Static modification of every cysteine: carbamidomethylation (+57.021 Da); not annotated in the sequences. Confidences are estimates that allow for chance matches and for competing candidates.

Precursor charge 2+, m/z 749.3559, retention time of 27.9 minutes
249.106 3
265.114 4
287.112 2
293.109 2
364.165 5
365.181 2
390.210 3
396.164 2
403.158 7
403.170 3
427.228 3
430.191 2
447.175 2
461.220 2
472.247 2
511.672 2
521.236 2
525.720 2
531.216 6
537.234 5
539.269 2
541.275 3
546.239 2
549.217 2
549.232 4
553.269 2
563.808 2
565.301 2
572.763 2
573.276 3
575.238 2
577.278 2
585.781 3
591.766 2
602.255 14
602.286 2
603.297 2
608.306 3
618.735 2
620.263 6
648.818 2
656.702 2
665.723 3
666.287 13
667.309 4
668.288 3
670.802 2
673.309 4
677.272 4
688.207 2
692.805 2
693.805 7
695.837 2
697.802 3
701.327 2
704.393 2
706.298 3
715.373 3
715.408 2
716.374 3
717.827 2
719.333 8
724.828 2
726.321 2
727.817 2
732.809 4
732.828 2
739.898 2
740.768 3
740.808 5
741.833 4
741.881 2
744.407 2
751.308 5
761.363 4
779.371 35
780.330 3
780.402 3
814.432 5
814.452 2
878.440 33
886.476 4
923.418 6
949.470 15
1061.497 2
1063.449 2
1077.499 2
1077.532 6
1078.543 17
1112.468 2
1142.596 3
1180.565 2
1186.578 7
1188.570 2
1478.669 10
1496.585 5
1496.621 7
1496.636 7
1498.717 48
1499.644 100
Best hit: EYQQAVLEM[Oxidation]SQR
Reliability: confident, 99%
Elemental formula: C62H100N18O23S
Explained intensity: 32%
Backbone bonds with an ion: 8 of 11
Observed mass: 1496.697 Da
Order not fixed by the main ion series: E1-Y2, S10-R12
Peaks accounted for: y3 at 390.210, y4 at 537.234, y5 at 666.287, y6 at 779.371, y7 at 878.440, y8 at 949.470, y9 at 1077.532, y9 2+ at 539.269, y10 2+ at 603.297, b2 at 293.109, b4 at 549.232, b5 at 620.263, b6 at 719.333, y5-CH4SO at 602.286, y6-CH4SO at 715.373, y6-H2O at 761.363, y10-NH3 at 1188.570, b3-H2O at 403.158, b4-H2O at 531.216, b5-H2O at 602.255, b6-H2O at 701.327, a2 at 265.114, a4 at 521.236, int. QQAV at 427.228

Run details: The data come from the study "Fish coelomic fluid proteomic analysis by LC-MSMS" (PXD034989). The protein sample was treated with trypsin for digestion. The instrument was timsTOF Pro.